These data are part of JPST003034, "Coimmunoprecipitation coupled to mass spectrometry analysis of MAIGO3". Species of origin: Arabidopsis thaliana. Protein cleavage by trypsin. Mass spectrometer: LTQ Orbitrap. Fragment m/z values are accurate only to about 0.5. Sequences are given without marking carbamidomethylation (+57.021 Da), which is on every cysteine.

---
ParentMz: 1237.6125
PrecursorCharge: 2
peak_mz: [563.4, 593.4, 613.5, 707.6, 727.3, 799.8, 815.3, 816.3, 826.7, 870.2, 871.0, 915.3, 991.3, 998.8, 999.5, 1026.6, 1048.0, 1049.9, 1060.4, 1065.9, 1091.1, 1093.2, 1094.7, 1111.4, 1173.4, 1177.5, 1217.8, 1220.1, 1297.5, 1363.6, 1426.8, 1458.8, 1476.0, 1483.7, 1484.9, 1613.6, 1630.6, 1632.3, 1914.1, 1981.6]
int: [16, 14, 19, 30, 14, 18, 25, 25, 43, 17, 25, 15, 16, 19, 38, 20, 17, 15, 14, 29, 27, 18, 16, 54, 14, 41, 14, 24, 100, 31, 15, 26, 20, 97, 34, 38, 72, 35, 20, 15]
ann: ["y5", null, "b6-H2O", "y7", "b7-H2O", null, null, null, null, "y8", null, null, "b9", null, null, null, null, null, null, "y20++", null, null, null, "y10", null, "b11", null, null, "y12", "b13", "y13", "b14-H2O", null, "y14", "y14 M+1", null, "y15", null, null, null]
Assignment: IMVSLSNVFGEGELQYGSSISEK
Reliability: 0.90
Modifications: none
Formula: C108H172N26O38S
Precursor error: +2.3 ppm
Matched intensity: 54%
Bond coverage: 9 of 22
Neutral mass: 2473.210 Da